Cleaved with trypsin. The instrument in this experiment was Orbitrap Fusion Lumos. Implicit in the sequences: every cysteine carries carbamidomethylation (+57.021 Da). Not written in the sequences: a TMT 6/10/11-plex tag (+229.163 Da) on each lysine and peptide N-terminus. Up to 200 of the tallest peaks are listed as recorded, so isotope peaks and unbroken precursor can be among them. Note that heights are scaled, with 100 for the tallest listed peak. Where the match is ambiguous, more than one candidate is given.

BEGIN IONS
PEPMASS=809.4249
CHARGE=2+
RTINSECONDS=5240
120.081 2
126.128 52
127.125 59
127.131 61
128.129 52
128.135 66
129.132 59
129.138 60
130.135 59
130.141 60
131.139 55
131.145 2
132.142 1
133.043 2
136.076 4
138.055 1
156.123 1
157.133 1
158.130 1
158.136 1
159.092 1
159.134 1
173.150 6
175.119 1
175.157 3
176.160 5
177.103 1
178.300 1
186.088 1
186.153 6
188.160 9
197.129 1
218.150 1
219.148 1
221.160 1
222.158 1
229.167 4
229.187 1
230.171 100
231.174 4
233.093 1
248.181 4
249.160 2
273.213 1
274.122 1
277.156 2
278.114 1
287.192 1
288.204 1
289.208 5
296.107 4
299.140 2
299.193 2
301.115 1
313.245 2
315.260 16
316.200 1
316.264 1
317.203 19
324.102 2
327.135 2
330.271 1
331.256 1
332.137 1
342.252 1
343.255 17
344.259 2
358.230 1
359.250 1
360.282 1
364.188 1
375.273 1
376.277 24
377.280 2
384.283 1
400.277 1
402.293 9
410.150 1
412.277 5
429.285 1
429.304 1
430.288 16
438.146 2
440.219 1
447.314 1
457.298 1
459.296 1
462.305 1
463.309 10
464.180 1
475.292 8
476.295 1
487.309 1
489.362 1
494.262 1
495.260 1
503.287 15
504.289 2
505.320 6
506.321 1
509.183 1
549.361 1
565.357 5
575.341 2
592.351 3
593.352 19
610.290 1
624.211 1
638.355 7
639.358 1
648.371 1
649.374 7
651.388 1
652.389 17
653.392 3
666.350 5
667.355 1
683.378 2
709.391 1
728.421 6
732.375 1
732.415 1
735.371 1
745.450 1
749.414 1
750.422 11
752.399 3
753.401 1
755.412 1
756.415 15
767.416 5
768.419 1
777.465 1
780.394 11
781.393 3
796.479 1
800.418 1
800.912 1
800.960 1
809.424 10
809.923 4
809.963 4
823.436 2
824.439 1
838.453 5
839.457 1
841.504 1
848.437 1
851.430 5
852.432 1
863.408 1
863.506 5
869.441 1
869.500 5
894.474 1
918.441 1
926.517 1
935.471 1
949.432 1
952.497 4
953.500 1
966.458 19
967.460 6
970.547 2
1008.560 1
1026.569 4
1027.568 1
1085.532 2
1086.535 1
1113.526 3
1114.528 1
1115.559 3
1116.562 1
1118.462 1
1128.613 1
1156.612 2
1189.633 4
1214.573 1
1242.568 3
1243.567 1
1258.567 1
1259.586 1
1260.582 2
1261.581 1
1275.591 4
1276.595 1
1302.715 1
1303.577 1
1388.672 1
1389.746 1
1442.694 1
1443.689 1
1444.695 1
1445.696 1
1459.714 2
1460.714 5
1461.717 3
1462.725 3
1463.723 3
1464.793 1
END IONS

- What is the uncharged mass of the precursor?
  1616.835 Da, the result of (m/z minus 1.00728) times 2.

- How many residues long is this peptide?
  9 amino acid residues.

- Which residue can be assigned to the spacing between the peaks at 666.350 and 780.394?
  gap=114.044; residue=asparagine (N); residue mass=114.043

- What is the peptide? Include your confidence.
  1) LCYNADFEK (confidence 99%)

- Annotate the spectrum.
  tag ion at 230.171; tag reporter at 128.135; tag reporter at 127.131; tag reporter at 130.141; tag reporter at 129.138; tag reporter at 127.125; tag reporter at 130.135; tag reporter at 129.132; tag reporter at 131.139; tag reporter at 128.129; tag reporter at 126.128; y1 at 376.277; b6 at 966.458; b1 at 343.255; y3 at 652.389; a1 at 315.260; b2 at 503.287; b4 at 780.394; precursor^2 at 809.424; a2 at 475.292; a3 at 638.355; b6+i at 967.460; y2 at 505.320; y4 at 767.416; b3 at 666.350; y5 at 838.453; b5 at 851.430; precursor^2+i at 809.923; tag ion+i at 231.174; y8 at 1275.591; imm Y at 136.076; y6 at 952.497; a4 at 752.399; y3+i at 653.392; y7 at 1115.559; b4+i at 781.393; b7 at 1113.526; b8 at 1242.568; imm F at 120.081; a5 at 823.436; y1+i at 377.280; imm C(cam) at 133.043; b2+i at 504.289; b1+i at 344.259; a7 at 1085.532; int(CYN) at 438.146; tag reporter at 131.145; y2-H2O at 487.309; y5+i at 839.457; a3+i at 639.358; a1+i at 316.264; y6-NH3 at 935.471; a8 at 1214.573; b6-NH3 at 949.432; y8+i at 1276.595; y6+i at 953.500; int(CYNA) at 509.183; b5+i at 852.432; b8+i at 1243.567; tag reporter+i at 132.142; int(NAD) at 301.115; a4+i at 753.401; y2+i at 506.321; b3+i at 667.355; precursor-NH3^2 at 800.912; y7+i at 1116.562; b7+i at 1114.528; a7+i at 1086.535; precursor-H2O^2 at 800.418; y8-NH3 at 1258.567; y4+i at 768.419; a5+i at 824.439; a2+i at 476.295; y1-NH3 at 359.250; int(YNAD) at 464.180
Further peaks fit a co-eluting peptide: SIYYITGESK, charge 2, m/z 809.96; its peaks: b2 at 430.288; y2 at 463.309; y3 at 592.351; b3 at 593.352; y4 at 649.374; y5 at 750.422; b4 at 756.415; y6 at 863.506; b5 at 869.500; b6 at 970.547; y7 at 1026.569; b7 at 1027.568; b8 at 1156.612; y8 at 1189.633; y9 at 1302.715